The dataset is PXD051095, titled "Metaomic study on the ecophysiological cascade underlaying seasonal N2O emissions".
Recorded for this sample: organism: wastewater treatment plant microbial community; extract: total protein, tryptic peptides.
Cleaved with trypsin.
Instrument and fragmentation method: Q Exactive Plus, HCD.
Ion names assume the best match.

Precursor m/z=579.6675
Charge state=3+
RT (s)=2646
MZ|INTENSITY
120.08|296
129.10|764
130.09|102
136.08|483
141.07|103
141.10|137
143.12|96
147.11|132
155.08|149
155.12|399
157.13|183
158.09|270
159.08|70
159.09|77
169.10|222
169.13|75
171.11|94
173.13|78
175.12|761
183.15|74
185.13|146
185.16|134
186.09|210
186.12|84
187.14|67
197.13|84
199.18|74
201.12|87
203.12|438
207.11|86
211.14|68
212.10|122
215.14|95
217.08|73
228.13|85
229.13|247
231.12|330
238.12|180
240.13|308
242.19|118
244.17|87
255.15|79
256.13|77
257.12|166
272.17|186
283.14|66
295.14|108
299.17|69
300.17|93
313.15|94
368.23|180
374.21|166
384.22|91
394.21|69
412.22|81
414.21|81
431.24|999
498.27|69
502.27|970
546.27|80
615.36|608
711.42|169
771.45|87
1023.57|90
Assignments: 431.24: y5; 502.27: y6; 175.12: y1; 615.36: y7; 203.12: a2; 231.12: b2; 240.13: int PAA; 158.09: y1-NH3; 229.13: y2-NH3; 169.10: int PA; 186.09: int AGG; 157.13: int IA-CO; 238.12: int PGT-H2O; 368.23: int KPAA; 711.42: b7; 257.12: int AGGA; 374.21: y4; 155.08: int PG; 185.13: int IA; 141.10: int PA-CO; 242.19: int LK; 141.07: int GT-H2O; 313.15: int PGTG; 300.17: y3-NH3; 1023.57: b11; 771.45: y9; 412.22: int PGTGV; 414.21: y5-NH3; 256.13: int PGT; 159.08: int GT; 394.21: int PAAPG; 299.17: int IAGG
Match: VMLKPAAPGTGVIAGGAAR
Certainty: near certain
Modifications: none
Chemical formula: C76H133N23O21S
Precursor error: +2.3 ppm
Explained intensity: 64%
Bonds covered: 9 of 18
Neutral mass: 1735.981 Da
Residues the ladder does not order: V1-M2, L3-A7, P8-T10, G16-A18